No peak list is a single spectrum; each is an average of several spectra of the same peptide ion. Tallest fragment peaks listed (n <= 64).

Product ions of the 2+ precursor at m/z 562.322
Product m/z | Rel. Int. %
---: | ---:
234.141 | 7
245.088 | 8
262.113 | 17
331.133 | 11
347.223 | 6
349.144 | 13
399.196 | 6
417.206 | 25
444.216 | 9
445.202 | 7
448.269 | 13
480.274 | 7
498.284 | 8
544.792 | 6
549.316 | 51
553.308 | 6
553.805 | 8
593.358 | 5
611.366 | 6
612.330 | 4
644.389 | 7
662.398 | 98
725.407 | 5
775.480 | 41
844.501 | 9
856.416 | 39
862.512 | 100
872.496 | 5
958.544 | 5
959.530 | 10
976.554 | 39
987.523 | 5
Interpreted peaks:
| m/z | ion |
|---|---|
| 234.141 | y2 |
| 347.223 | y3 |
| 448.269 | y4 |
| 549.316 | y5 |
| 662.398 | y6 |
| 775.480 | y7 |
| 862.512 | y8 |
| 976.554 | y9 |
| 262.113 | b2 |
| 349.144 | b3 |
| 644.389 | y6-H2O |
| 844.501 | y8-H2O |
| 958.544 | y9-H2O |
| 245.088 | b2-NH3 |
| 331.133 | b3-H2O |
| 444.216 | b4-H2O |
| 445.202 | b4-NH3 |
| 553.308 | p-H2O^2 |
| 553.805 | p-NH3^2 |
Suggested sequence: FNSLLTTLSK
How sure: 0.99
Modified residues: none
Molecular formula: C51H86N12O16
Calculated mass: 1122.6285 Da
Explained intensity: 78%
Bond coverage: 8 of 9
Order not shown by the fragments: S9-K10

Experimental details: This sample is of Zea mays origin. The peptide ions were fragmented by CID.